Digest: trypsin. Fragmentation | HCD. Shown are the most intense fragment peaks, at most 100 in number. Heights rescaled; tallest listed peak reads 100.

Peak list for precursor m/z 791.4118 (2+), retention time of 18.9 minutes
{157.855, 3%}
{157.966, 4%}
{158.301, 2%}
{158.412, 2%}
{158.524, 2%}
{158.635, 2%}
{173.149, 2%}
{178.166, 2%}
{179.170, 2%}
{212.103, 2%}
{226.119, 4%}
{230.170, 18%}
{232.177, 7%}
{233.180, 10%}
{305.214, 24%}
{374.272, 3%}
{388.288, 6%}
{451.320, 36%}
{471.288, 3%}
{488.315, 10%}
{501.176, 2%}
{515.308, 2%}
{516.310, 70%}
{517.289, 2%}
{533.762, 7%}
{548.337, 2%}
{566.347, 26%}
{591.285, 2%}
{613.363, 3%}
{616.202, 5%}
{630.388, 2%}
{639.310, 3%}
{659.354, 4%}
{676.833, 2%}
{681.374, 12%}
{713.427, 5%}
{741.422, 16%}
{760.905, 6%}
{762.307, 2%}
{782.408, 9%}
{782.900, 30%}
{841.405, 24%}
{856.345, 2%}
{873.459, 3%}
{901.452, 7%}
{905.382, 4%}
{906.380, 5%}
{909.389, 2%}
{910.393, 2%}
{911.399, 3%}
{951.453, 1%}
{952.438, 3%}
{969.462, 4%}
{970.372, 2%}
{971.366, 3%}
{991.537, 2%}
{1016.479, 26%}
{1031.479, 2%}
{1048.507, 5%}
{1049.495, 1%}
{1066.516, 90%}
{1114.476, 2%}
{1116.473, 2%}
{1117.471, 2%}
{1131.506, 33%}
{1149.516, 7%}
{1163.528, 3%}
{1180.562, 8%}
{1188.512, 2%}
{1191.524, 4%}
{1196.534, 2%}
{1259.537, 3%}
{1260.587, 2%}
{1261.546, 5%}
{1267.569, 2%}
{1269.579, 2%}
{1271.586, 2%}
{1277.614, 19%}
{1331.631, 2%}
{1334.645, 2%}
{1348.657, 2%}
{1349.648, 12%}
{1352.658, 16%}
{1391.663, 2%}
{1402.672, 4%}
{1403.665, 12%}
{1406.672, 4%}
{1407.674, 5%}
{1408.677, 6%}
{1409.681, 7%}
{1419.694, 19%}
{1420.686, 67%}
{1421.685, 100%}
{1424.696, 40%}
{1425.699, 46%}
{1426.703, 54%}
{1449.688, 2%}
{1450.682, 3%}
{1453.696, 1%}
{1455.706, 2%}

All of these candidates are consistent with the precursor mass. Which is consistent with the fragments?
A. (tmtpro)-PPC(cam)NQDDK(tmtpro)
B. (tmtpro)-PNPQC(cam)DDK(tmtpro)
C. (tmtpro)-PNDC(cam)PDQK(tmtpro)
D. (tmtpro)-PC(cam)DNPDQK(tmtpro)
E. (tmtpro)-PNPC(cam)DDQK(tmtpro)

Select B ((tmtpro)-PNPQC(cam)DDK(tmtpro)). b and y ions matched to peaks: 8 for A, 14 for B, 6 for C, 3 for D and 8 for E.

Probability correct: 99%
Identified fragments:
mz,ion
1066.52,y6
516.31,b2
451.32,y1
1131.51,b7
782.90,prec-NH3++
1016.48,b6
566.35,y2
841.41,y4
305.21,tag ion
741.42,b4
681.37,y3
488.32,a2
782.41,prec-H2O++
1180.56,y7
901.45,b5
533.76,y6++
616.20,int(PQC(cam)DD)
713.43,a4
1048.51,y6-H2O
969.46,y5
226.12,int(PQ)
873.46,a5
952.44,y5-NH3
1163.53,y7-NH3
613.36,b3
374.27,a1
1114.48,b7-NH3
212.10,int(NP)
501.18,int(PQC(cam)D)
548.34,y2-H2O
951.45,y5-H2O
1049.50,y6-NH3